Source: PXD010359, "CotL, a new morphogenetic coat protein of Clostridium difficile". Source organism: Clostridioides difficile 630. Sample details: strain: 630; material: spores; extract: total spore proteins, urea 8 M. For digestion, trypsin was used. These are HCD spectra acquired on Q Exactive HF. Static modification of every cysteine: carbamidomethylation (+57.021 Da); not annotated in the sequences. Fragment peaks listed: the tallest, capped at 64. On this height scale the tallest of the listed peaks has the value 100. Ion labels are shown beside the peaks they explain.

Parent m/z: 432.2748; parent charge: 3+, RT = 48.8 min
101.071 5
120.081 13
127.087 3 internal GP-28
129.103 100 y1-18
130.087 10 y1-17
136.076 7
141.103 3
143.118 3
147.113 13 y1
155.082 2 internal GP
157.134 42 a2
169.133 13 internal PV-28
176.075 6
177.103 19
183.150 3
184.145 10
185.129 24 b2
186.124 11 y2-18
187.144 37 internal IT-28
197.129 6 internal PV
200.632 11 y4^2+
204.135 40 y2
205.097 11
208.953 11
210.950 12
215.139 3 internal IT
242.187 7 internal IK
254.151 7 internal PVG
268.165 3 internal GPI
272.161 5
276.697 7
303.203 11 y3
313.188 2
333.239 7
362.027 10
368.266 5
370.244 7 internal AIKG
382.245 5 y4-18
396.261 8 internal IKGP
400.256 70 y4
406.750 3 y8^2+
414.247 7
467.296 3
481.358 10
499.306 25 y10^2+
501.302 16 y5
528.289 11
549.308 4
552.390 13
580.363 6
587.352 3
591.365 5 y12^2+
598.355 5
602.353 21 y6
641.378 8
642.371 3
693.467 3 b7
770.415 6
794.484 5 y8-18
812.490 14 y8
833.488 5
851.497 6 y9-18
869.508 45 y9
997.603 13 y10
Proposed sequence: IAIKGPITTPVGK
ID confidence: near certain
Mods: none
Formula: C60H107N15O16
Calculated monoisotopic mass: 1293.8020 Da
Mass error: +0.4 ppm
Backbone bonds with an ion: 11 of 12
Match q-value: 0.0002
Source protein: Isocitrate dehydrogenase NAD-dependent (icd, Q18A33)
Location: 63-75
Organism: Clostridioides difficile